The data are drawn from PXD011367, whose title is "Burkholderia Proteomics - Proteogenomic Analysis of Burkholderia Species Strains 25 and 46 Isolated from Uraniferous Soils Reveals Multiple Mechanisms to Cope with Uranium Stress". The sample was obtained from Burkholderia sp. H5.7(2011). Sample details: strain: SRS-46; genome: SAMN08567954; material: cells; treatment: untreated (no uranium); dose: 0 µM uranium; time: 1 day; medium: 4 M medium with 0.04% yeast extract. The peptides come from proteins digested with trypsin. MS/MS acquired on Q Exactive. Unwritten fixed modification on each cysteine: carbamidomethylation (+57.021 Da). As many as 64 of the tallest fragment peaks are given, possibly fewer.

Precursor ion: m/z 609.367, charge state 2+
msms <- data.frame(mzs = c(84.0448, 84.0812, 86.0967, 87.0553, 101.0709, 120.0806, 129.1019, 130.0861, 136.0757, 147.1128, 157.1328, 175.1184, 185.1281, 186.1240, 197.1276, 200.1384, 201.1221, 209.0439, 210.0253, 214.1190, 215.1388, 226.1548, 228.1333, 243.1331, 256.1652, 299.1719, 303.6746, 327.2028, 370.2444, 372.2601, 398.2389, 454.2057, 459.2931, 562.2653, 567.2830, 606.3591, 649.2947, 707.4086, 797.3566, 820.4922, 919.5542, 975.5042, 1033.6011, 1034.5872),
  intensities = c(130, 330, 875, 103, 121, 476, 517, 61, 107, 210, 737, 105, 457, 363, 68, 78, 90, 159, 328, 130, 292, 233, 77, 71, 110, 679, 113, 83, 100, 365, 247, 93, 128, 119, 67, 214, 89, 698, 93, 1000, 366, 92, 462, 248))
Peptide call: ALNVLTFSPKK
Conf.: 99%
Mods: none | Theoretical neutral mass: 1216.7180 Da | Bond coverage: 8 of 10 | Observed mass: 1216.719 Da | Stretches of unproven order: A1-L2, P9-K10
Assigned peaks:
84.0812	immonium K-NH3
86.0967	immonium L/I
87.0553	immonium N
120.0806	immonium F
129.1019	y1-H2O
130.0861	y1-NH3
147.1128	y1
157.1328	a2
185.1281	b2
186.1240	internal NV-CO
197.1276	internal LT-H2O
200.1384	internal LN-CO
214.1190	internal NV
215.1388	internal LT
226.1548	internal PK
228.1333	internal LN
299.1719	b3
327.2028	internal LNV
370.2444	a4
372.2601	y3
398.2389	b4
459.2931	y4
606.3591	y5
707.4086	y6
820.4922	y7
919.5542	y8
1033.6011	y9